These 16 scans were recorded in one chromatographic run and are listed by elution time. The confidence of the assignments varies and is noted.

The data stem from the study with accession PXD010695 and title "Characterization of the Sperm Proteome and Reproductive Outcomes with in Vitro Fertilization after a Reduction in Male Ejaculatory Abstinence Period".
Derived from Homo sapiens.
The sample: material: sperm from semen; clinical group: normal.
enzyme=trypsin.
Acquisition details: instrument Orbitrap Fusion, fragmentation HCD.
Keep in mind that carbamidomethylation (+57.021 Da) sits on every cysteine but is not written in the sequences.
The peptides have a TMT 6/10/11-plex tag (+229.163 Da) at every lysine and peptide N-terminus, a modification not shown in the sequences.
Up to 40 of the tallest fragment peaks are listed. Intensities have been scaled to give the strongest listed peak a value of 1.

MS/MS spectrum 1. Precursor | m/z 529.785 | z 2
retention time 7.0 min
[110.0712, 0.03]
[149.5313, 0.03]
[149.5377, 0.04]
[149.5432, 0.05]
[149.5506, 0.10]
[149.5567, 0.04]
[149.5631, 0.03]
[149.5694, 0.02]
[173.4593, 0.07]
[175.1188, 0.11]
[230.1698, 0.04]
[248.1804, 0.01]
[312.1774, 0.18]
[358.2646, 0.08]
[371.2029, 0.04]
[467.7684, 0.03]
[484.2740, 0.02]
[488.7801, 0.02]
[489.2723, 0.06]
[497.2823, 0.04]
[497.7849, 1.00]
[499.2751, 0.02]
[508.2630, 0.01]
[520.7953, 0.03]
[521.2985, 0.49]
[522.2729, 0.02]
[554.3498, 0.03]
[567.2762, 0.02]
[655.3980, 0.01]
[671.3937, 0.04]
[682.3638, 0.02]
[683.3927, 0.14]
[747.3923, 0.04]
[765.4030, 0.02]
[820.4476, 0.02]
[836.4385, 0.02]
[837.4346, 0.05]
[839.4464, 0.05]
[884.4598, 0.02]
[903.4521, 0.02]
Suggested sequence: M(+15.99)VAAEHR - 80%; M(+15.99)AAVEHR - 10%
Another sequence also explains some of the peaks.
Identified fragments, assuming the first: 110.0712 = imm. H | 175.1188 = y1 | 230.1698 = whole tag | 312.1774 = y2 | 497.7849 = precursor-CH4SO^2 | 554.3498 = b4-CH4SO | 682.3638 = y6 | 683.3927 = b5-CH4SO | 747.3923 = b5 | 820.4476 = b6-CH4SO | 884.4598 = b6

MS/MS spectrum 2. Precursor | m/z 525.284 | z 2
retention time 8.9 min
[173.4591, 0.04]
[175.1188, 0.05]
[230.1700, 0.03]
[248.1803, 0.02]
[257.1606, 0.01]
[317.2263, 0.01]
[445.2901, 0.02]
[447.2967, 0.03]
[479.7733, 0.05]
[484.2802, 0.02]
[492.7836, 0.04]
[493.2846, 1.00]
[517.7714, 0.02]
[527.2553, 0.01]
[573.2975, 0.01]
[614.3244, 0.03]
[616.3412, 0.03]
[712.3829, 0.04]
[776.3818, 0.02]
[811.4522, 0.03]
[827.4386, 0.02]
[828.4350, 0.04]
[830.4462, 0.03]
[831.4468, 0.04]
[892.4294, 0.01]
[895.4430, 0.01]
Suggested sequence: GM(+15.99)PSSAVR - 90%
Modifications: oxidation on M2
Bond coverage: 3 of 7
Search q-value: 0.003
Protein match: Sperm-associated antigen 16 protein (SPAG16, Q8N0X2)
Protein's organism: Homo sapiens
Order not shown by the fragments: G1-M2, P3-A6
Identified fragments: 175.1188 = y1 | 230.1700 = whole tag | 257.1606 = y2-NH3 | 493.2846 = precursor-CH4SO^2 | 616.3412 = y6 | 712.3829 = b6-CH4SO | 776.3818 = b6 | 811.4522 = b7-CH4SO

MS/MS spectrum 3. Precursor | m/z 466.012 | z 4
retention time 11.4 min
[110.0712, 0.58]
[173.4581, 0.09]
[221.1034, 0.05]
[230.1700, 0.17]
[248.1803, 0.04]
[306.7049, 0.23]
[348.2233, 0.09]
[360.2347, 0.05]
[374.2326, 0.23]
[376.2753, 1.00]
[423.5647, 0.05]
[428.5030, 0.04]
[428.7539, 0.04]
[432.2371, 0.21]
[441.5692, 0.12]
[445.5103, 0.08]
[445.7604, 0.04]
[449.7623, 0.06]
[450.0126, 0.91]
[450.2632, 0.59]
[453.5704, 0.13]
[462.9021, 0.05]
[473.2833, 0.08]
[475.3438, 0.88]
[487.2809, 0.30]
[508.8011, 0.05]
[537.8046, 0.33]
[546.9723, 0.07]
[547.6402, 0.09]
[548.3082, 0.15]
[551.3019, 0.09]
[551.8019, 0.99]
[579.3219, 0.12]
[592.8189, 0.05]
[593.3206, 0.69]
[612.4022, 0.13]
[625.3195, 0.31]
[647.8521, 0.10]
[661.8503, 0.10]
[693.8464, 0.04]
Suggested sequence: CKPEEM(+15.99)HVK - 99%
Modifications: oxidation on M6
Bond coverage: 6 of 8
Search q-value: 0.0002
Protein match: Beta-defensin 126 (DEFB126, Q9BYW3)
Protein's organism: Homo sapiens
Order not shown by the fragments: C1-K2, P3-E4
Identified fragments: 110.0712 = imm. H | 230.1700 = whole tag | 306.7049 = y3^2 | 374.2326 = b2^2 | 376.2753 = y1 | 450.0126 = precursor-CH4SO^4 | 450.2632 = precursor-CH4SO^4 M+1 | 462.9021 = b7^3 | 475.3438 = y2 | 487.2809 = b4^2 | 551.8019 = b5^2 | 612.4022 = y3 | 625.3195 = b6^2 | 693.8464 = b7^2

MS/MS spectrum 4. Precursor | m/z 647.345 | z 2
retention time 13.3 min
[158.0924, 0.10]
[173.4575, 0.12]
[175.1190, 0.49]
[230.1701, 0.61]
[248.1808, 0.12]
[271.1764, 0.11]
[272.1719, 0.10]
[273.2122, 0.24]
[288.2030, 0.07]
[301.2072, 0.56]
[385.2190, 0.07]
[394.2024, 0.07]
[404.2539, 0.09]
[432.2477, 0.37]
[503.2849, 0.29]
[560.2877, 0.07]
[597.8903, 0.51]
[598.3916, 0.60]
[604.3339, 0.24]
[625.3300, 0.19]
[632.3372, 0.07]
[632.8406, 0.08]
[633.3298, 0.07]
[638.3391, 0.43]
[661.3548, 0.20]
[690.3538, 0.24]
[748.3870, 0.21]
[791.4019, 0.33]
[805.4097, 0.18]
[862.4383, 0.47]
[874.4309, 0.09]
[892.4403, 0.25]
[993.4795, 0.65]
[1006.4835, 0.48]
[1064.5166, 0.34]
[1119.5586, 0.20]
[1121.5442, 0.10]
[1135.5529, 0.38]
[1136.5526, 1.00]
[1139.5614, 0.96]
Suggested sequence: AMATGSGSNLR - 99%
Modifications: only the fixed ones
Bond coverage: 10 of 10
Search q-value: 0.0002
Protein match: Protein FAM209A (FAM209A, Q5JX71)
Protein's organism: Homo sapiens
Order not shown by the fragments: none
Identified fragments: 158.0924 = y1-NH3 | 175.1190 = y1 | 230.1701 = whole tag | 271.1764 = y2-NH3 | 273.2122 = a1 | 288.2030 = y2 | 301.2072 = b1 | 385.2190 = y3-NH3 | 404.2539 = a2 | 432.2477 = b2 | 503.2849 = b3 | 604.3339 = b4 | 633.3298 = y6 | 638.3391 = precursor-H2O^2 | 661.3548 = b5 | 690.3538 = y7 | 748.3870 = b6 | 791.4019 = y8 | 805.4097 = b7 | 862.4383 = y9 | 874.4309 = b8-H2O | 892.4403 = b8 | 993.4795 = y10 | 1006.4835 = b9 | 1119.5586 = b10

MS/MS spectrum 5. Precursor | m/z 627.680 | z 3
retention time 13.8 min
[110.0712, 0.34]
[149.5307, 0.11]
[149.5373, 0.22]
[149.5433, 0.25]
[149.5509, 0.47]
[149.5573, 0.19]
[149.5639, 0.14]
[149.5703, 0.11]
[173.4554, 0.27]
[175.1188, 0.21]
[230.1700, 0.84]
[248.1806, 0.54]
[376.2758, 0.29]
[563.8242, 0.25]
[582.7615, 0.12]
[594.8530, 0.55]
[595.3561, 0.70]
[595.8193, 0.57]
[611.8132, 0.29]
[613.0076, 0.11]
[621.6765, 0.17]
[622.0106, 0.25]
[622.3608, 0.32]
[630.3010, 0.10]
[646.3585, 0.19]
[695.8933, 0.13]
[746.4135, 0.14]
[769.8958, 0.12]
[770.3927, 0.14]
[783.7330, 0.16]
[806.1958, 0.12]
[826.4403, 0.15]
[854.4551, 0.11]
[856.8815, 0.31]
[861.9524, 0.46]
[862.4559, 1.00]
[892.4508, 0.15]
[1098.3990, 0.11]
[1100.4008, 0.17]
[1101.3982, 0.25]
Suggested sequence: IKCESNTVTQSR - 90%
Modifications: only the fixed ones
Bond coverage: 6 of 11
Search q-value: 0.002
Protein match: Protein furry homolog-like (FRYL, O94915)
Protein's organism: Homo sapiens
Order not shown by the fragments: K2-E4, S5-T7, Q10-S11
Identified fragments: 175.1188 = y1 | 230.1700 = whole tag | 621.6765 = precursor-H2O^3 | 622.0106 = precursor-NH3^3 | 646.3585 = b7^2 | 695.8933 = b8^2 | 746.4135 = b9^2 | 769.8958 = y11^2 | 770.3927 = y11^2 M+1 | 892.4508 = y8

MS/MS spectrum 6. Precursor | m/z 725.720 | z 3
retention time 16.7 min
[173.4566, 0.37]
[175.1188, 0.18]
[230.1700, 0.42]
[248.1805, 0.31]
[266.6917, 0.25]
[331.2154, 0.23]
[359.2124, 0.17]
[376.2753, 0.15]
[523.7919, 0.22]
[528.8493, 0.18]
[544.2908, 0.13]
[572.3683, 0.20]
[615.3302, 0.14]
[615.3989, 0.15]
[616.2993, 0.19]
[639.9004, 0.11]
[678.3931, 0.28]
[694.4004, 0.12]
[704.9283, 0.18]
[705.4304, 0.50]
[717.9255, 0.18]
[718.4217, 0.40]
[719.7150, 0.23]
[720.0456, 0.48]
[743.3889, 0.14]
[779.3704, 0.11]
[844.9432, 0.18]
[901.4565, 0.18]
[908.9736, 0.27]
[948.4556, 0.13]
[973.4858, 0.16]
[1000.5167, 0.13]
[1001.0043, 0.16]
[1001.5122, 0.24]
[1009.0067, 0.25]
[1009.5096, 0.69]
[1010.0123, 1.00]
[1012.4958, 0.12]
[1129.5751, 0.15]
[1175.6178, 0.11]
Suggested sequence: EQGAQASVENAAEEKR - 99%
Modifications: only the fixed ones
Bond coverage: 11 of 15
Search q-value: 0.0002
Order not shown by the fragments: A6-S7, N10-E13
Identified fragments: 175.1188 = y1 | 230.1700 = whole tag | 266.6917 = y2^2 | 331.2154 = y3^2 | 359.2124 = b1 | 523.7919 = y7^2 | 544.2908 = b3 | 615.3302 = b4 | 719.7150 = precursor-H2O^3 | 720.0456 = precursor-NH3^3 | 743.3889 = b5 | 844.9432 = y14^2 | 901.4565 = b7 | 908.9736 = y15^2 | 1000.5167 = b8 | 1001.0043 = b15^2 | 1001.5122 = b15^2 M+1 | 1129.5751 = b9 | 1175.6178 = y8

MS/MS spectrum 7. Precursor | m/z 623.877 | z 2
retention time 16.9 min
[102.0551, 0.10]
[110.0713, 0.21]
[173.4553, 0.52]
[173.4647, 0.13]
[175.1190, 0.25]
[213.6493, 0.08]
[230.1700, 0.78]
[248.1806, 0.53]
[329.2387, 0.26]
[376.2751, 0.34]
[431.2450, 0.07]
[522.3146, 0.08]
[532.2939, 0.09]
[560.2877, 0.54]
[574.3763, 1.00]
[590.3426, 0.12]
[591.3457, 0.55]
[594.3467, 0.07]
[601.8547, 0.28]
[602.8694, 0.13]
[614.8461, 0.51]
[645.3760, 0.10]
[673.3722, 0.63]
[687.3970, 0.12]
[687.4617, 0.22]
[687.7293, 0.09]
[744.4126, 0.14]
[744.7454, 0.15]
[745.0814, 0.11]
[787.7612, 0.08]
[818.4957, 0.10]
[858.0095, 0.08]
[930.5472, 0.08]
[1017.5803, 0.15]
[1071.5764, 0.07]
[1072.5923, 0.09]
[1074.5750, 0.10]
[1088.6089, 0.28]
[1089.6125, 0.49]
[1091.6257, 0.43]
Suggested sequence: SNEIPTK - 99%
Modifications: only the fixed ones
Bond coverage: 5 of 6
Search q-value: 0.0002
Protein match: Endoplasmic reticulum lectin 1 (ERLEC1, Q96DZ1)
Protein's organism: Homo sapiens
Order not shown by the fragments: P5-T6
Identified fragments: 102.0551 = imm. E | 230.1700 = whole tag | 376.2751 = y1 | 431.2450 = b2 | 532.2939 = a3 | 560.2877 = b3 | 574.3763 = y3 | 645.3760 = a4 | 673.3722 = b4 | 687.4617 = y4 | 930.5472 = y6

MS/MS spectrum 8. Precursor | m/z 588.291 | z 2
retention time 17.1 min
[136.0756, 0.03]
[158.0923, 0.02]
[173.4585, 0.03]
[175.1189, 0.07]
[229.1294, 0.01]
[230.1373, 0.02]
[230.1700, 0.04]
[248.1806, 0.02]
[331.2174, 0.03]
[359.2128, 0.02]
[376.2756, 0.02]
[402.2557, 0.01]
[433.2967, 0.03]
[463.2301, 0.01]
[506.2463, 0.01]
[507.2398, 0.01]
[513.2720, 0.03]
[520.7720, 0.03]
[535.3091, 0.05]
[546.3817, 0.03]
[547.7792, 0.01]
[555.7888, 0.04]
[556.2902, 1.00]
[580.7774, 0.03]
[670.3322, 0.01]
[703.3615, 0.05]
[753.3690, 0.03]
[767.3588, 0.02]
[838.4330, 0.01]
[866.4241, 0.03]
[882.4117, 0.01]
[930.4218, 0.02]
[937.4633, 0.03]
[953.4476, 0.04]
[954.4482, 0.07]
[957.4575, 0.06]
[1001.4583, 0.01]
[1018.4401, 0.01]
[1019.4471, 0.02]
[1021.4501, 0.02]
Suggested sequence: EM(+15.99)FNYAR - 90%
Modifications: oxidation on M2
Bond coverage: 5 of 6
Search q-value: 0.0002
Protein match: 26S proteasome regulatory subunit 10B (PSMC6, P62333)
Protein's organism: Homo sapiens
Order not shown by the fragments: F3-N4
Identified fragments: 136.0756 = imm. Y | 158.0923 = y1-NH3 | 175.1189 = y1 | 229.1294 = y2-NH3 | 230.1700 = whole tag | 331.2174 = a1 | 359.2128 = b1 | 506.2463 = b2 | 556.2902 = precursor-CH4SO^2 | 670.3322 = y5 | 703.3615 = b4-CH4SO | 753.3690 = y6-CH4SO | 767.3588 = b4 | 866.4241 = b5-CH4SO | 930.4218 = b5 | 937.4633 = b6-CH4SO | 1001.4583 = b6

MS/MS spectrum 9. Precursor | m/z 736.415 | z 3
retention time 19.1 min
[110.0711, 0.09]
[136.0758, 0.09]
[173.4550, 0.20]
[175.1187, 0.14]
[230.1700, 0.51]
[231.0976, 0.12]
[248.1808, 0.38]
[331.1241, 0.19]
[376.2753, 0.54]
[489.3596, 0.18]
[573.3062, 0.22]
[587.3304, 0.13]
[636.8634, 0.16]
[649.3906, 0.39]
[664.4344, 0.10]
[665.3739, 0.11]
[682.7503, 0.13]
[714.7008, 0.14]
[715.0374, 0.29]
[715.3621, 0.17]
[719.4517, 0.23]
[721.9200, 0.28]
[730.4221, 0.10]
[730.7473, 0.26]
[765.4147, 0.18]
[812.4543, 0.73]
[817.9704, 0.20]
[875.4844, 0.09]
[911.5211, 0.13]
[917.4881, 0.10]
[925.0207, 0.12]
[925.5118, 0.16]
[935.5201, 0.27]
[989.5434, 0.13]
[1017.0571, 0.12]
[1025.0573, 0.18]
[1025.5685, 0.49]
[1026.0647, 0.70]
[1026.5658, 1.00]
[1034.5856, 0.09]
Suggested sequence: EVDENKVGICTQK - 99%
Modifications: only the fixed ones
Bond coverage: 8 of 12
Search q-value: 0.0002
Protein match: Fibrous sheath-interacting protein 2 (FSIP2, Q5CZC0)
Protein's organism: Homo sapiens
Order not shown by the fragments: E4-K6, C10-Q12
Identified fragments: 230.1700 = whole tag | 376.2753 = y1 | 573.3062 = b3 | 587.3304 = b6^2 | 636.8634 = b7^2 | 665.3739 = b8^2 | 721.9200 = b9^2 | 730.4221 = precursor-H2O^3 | 730.7473 = precursor-NH3^3 | 765.4147 = y4 | 817.9704 = y10^2 | 875.4844 = y11^2 | 925.0207 = y12^2 | 935.5201 = y6 | 1034.5856 = y7

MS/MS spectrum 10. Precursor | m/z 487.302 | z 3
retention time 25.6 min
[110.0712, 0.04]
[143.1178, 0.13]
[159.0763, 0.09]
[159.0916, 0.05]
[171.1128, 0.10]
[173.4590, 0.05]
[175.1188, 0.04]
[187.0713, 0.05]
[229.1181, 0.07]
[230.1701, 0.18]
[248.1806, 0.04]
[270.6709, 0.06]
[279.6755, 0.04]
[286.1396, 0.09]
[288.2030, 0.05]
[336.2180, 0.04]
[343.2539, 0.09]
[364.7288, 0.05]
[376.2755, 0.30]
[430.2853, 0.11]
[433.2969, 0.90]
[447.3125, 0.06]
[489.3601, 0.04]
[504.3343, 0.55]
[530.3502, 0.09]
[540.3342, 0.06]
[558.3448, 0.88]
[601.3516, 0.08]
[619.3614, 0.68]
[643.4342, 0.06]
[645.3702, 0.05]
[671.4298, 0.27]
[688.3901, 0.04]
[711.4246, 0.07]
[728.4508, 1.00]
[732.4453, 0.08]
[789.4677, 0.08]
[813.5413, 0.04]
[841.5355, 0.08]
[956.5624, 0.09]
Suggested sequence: LSQLGLDAGK - 99%
Modifications: only the fixed ones
Bond coverage: 9 of 9
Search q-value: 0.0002
Protein match: TGF-beta-activated kinase 1 and MAP3K7-binding protein 1 (TAB1, Q15750)
Protein's organism: Homo sapiens
Order not shown by the fragments: none
Identified fragments: 143.1178 = LG-CO internal | 159.0763 = DA-CO internal | 171.1128 = LG internal | 187.0713 = DA internal | 229.1181 = LD internal | 230.1701 = whole tag | 286.1396 = GLD internal | 343.2539 = b1 | 376.2755 = y1 | 430.2853 = b2 | 433.2969 = y2 | 504.3343 = y3 | 530.3502 = a3 | 540.3342 = b3-H2O | 558.3448 = b3 | 601.3516 = y4-H2O | 619.3614 = y4 | 643.4342 = a4 | 671.4298 = b4 | 711.4246 = b5-NH3 | 728.4508 = b5 | 732.4453 = y5 | 789.4677 = y6 | 813.5413 = a6 | 841.5355 = b6 | 956.5624 = b7

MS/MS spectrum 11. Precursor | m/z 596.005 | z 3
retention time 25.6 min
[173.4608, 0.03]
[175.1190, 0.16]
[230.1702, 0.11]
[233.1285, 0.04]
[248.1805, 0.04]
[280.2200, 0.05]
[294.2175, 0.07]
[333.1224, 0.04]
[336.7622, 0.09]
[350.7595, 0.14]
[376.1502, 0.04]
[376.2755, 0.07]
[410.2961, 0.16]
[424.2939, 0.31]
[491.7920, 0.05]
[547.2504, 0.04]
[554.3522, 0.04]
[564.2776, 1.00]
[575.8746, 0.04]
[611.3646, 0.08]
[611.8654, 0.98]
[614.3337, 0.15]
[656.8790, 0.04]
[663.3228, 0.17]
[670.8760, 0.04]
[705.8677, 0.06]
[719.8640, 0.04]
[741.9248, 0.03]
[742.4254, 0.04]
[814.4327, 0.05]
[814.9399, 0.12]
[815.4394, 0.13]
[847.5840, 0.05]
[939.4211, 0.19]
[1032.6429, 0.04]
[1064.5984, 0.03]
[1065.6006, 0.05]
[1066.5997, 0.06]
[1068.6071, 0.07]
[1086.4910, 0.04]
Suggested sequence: KLFPYDPYER - 99%
Modifications: only the fixed ones
Bond coverage: 7 of 9
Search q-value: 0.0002
Protein match: Glutathione S-transferase omega-2 (GSTO2, Q9H4Y5)
Protein's organism: Homo sapiens
Order not shown by the fragments: P4-Y5, P7-Y8
Identified fragments: 175.1190 = y1 | 230.1702 = whole tag | 294.2175 = b1^2 | 350.7595 = b2^2 | 376.1502 = PYD internal | 424.2939 = b3^2 | 547.2504 = y4-NH3 | 554.3522 = b5^2 | 564.2776 = y4 | 611.8654 = b6^2 | 741.9248 = b8^2 | 742.4254 = b8^2 M+1 | 847.5840 = b3 | 939.4211 = y7 | 1086.4910 = y8

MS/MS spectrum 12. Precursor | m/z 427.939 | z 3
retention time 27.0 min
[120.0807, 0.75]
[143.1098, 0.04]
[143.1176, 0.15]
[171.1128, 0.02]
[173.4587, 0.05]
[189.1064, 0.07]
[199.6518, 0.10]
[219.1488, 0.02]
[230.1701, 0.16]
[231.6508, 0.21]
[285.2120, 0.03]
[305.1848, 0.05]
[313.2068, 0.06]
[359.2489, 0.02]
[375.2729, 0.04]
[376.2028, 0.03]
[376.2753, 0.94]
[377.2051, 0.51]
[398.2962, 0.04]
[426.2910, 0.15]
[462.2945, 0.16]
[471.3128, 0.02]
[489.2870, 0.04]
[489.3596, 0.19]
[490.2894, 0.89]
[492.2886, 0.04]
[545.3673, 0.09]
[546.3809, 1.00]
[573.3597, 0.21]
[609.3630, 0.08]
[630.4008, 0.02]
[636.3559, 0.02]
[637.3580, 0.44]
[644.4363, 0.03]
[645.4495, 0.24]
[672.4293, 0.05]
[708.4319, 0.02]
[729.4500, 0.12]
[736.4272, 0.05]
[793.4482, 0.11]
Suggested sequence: M(+15.99)IFVGIK - 99%
Modifications: oxidation on M1
Bond coverage: 6 of 6
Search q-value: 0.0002
Protein match: Cytochrome c (CYCS, P99999)
Protein's organism: Homo sapiens
Order not shown by the fragments: none
Identified fragments: 120.0807 = imm. F | 143.1176 = GI-CO internal | 171.1128 = GI internal | 230.1701 = whole tag | 359.2489 = y1-NH3 | 376.2753 = y1 | 377.2051 = b1 | 426.2910 = b2-CH4SO | 462.2945 = a2 | 489.3596 = y2 | 490.2894 = b2 | 546.3809 = y3 | 573.3597 = b3-CH4SO | 609.3630 = a3 | 637.3580 = b3 | 645.4495 = y4 | 672.4293 = b4-CH4SO | 708.4319 = a4 | 729.4500 = b5-CH4SO | 736.4272 = b4 | 793.4482 = b5

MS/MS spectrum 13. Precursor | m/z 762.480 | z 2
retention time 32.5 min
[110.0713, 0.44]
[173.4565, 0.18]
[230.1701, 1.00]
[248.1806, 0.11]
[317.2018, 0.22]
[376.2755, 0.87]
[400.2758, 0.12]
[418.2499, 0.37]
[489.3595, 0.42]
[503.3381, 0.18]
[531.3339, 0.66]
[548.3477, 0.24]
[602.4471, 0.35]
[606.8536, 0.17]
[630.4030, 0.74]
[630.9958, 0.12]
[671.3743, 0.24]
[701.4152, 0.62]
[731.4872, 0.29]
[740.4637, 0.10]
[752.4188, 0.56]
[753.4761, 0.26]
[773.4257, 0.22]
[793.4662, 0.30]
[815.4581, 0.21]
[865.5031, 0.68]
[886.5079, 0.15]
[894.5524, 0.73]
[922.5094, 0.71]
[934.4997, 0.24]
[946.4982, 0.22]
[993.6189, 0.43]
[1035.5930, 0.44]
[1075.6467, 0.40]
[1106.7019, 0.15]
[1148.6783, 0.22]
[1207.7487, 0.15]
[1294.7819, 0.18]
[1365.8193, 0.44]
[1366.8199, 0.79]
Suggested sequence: STIVYEILK - 99%
Modifications: only the fixed ones
Bond coverage: 8 of 8
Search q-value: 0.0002
Protein match: Anoctamin-1 (ANO1, Q5XXA6)
Protein's organism: Homo sapiens
Order not shown by the fragments: none
Identified fragments: 230.1701 = whole tag | 317.2018 = b1 | 376.2755 = y1 | 418.2499 = b2 | 489.3595 = y2 | 503.3381 = a3 | 531.3339 = b3 | 602.4471 = y3 | 630.4030 = b4 | 731.4872 = y4 | 753.4761 = precursor-H2O^2 | 793.4662 = b5 | 894.5524 = y5 | 922.5094 = b6 | 993.6189 = y6 | 1035.5930 = b7 | 1106.7019 = y7 | 1148.6783 = b8 | 1207.7487 = y8

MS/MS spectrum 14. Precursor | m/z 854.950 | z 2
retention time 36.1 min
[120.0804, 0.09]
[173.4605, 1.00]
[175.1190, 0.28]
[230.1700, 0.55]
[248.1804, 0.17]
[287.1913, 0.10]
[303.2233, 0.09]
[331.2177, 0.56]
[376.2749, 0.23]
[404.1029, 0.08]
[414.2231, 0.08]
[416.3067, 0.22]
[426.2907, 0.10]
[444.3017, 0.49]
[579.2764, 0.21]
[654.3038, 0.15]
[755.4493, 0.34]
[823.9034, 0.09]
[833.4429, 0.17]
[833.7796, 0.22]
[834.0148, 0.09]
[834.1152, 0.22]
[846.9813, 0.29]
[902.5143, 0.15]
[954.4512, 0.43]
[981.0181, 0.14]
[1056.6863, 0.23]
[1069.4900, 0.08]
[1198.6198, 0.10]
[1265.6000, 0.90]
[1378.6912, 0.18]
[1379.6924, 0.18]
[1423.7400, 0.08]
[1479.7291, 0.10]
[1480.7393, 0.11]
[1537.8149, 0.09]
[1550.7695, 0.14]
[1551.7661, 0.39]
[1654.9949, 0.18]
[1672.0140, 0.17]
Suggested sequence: TLPVDFVECLMR - 99%
Modifications: only the fixed ones
Bond coverage: 7 of 11
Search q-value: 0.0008
Order not shown by the fragments: P3-V4, V7-E8, C9-M11
Identified fragments: 120.0804 = imm. F | 175.1190 = y1 | 230.1700 = whole tag | 303.2233 = a1 | 331.2177 = b1 | 416.3067 = a2 | 426.2907 = b2-H2O | 444.3017 = b2 | 579.2764 = y4 | 755.4493 = b5 | 902.5143 = b6 | 954.4512 = y7 | 1069.4900 = y8 | 1265.6000 = y10 | 1378.6912 = y11 | 1379.6924 = y11 M+1

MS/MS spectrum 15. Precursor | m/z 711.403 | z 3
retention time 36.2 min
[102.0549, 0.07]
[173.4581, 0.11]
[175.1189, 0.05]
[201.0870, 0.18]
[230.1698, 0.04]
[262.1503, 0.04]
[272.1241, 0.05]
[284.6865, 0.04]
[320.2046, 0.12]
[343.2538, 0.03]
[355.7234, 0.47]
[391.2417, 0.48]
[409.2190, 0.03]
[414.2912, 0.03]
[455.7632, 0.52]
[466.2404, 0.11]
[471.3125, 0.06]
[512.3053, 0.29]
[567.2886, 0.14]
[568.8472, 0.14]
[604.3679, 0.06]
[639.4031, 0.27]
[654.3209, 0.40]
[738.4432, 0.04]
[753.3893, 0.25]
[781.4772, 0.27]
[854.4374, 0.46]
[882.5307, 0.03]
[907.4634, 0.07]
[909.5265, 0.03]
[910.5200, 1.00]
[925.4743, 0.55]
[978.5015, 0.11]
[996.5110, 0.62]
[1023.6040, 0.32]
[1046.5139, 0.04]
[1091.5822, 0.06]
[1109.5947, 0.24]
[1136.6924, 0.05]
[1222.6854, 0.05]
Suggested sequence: LAGPAAAELLAATVSTGFSR - 99%
Modifications: only the fixed ones
Bond coverage: 17 of 19
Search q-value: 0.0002
Protein match: Protein MENT (MENT, Q9BUN1)
Protein's organism: Homo sapiens
Order not shown by the fragments: P4-A5
Identified fragments: 102.0549 = imm. E | 175.1189 = y1 | 201.0870 = AE internal | 230.1698 = whole tag | 262.1503 = y2 | 272.1241 = AAE internal | 343.2538 = b1 | 409.2190 = y3 | 414.2912 = b2 | 466.2404 = y4 | 471.3125 = b3 | 567.2886 = y5 | 639.4031 = b5 | 654.3209 = y6 | 753.3893 = y7 | 781.4772 = b7 | 854.4374 = y8 | 882.5307 = a8 | 907.4634 = y9-H2O | 910.5200 = b8 | 925.4743 = y9 | 978.5015 = y10-H2O | 996.5110 = y10 | 1023.6040 = b9 | 1091.5822 = y11-H2O | 1109.5947 = y11 | 1136.6924 = b10 | 1222.6854 = y12

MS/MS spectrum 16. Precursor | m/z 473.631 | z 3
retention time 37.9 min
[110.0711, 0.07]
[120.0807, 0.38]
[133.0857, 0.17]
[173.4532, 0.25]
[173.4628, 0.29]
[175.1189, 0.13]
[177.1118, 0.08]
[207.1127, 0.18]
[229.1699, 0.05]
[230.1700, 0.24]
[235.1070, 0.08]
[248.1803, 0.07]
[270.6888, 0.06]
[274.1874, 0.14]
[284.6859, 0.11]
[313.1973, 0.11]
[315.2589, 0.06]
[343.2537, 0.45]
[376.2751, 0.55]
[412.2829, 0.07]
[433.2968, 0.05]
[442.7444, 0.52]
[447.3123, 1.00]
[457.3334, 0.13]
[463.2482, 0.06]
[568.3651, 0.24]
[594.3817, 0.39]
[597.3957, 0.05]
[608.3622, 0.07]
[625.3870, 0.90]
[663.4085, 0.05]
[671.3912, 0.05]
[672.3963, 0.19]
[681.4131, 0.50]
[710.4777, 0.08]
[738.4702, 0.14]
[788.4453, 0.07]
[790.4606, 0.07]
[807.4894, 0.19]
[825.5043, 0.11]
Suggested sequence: LPQGLSFAK - 99%
Modifications: only the fixed ones
Bond coverage: 7 of 8
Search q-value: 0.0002
Protein match: Acrosin (ACR, P10323)
Protein's organism: Homo sapiens
Order not shown by the fragments: P2-Q3
Identified fragments: 120.0807 = imm. F | 207.1127 = SF-CO internal | 230.1700 = whole tag | 235.1070 = SF internal | 315.2589 = a1 | 343.2537 = b1 | 376.2751 = y1 | 447.3123 = y2 | 568.3651 = b3 | 594.3817 = y3 | 597.3957 = a4 | 608.3622 = b4-NH3 | 625.3870 = b4 | 663.4085 = y4-H2O | 681.4131 = y4 | 710.4777 = a5 | 738.4702 = b5 | 807.4894 = b6-H2O | 825.5043 = b6